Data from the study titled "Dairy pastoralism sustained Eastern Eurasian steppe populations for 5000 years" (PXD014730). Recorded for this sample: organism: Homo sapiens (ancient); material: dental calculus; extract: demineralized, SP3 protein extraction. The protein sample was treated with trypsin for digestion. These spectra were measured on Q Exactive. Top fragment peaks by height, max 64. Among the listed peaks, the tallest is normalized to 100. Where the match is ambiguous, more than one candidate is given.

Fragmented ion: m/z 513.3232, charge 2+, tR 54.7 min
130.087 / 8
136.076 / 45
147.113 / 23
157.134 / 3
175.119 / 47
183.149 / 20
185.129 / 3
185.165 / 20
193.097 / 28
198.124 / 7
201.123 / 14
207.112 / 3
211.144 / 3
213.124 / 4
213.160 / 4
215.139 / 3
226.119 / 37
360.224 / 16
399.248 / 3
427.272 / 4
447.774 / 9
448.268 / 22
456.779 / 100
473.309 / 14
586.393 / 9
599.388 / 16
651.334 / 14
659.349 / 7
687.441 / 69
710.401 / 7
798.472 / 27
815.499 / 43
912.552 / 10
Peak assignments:
130.087	y1-NH3
147.113	y1
183.149	a2
198.124	PQ-CO internal
211.144	b2
215.139	TL internal
226.119	PQ internal
360.224	y3
399.248	y7-H2O(2+)
447.774	y8-H2O(2+)
448.268	y8-NH3(2+)
456.779	y8(2+)
473.309	y4
586.393	y5
687.441	y6
798.472	y7-NH3
815.499	y7
912.552	y8
Proposed sequence: LPQTLINVK [almost certain]
Mods: none | Elemental formula: C47H84N12O13 | Calculated mass: 1024.6281 Da | Error: +3.7 ppm | Share of listed intensity explained: 66% | Bonds covered: 7 of 8 | Neutral mass: 1024.632 Da | Residues the ladder does not order: N7-V8